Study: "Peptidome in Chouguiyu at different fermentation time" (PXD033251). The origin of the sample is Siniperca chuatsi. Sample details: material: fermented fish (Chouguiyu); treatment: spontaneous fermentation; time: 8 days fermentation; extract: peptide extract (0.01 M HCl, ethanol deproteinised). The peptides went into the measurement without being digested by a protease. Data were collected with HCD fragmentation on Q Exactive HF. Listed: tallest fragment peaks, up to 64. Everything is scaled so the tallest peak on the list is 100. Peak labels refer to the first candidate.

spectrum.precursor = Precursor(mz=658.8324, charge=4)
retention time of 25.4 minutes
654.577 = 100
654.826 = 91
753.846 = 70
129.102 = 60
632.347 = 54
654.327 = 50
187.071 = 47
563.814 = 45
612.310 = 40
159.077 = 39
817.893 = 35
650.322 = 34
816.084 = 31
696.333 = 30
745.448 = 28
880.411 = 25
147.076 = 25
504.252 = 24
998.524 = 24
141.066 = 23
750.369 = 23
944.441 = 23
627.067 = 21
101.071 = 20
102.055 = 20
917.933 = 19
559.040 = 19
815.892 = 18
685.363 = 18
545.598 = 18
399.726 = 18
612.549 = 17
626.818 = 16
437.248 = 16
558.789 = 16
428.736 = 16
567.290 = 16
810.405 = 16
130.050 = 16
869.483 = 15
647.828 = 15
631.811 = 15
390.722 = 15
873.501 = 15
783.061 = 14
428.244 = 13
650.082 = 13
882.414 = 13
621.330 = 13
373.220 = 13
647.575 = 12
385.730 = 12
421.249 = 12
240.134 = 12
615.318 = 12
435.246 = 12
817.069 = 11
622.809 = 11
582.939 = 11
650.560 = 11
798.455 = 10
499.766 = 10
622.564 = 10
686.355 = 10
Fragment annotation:
ion	m/z
imm. Q	101.071
imm. E	102.055
y(1)-NH3	130.050
y(1)	147.076
a(2)	159.077
b(2)	187.071
y(6)++	373.220
b(7)-H2O++	390.722
b(7)++	399.726
y(7)-H2O++	428.244
y(7)-NH3++	428.736
b(8)++	435.246
y(7)++	437.248
b(9)++	499.766
y(4)	504.252
y(13)+++	545.598
b(10)++	563.814
y(9)++	567.290
y(20)++++	612.310
y(5)-NH3	615.318
b(11)++	621.330
y(10)-H2O++	622.809
y(10)++	631.811
y(5)	632.347
parent-H2O++++	654.327
parent-NH3++++	654.577
parent-NH3++++ iso1	654.826
b(6)	685.363
y(11)++	696.333
b(13)++	750.369
y(12)++	753.846
y(19)+++	783.061
b(14)++	815.892
y(20)+++	816.084
y(13)++	817.893
b(8)	869.483
b(15)++	880.411
y(14)++	882.414
y(15)++	917.933
b(16)++	944.441
b(9)	998.524
Peptide: GEVDRKLAEKDEEMEQIKRNSQ 99%
Mods: none
Explained intensity: 74%
Bonds covered: 16 of 21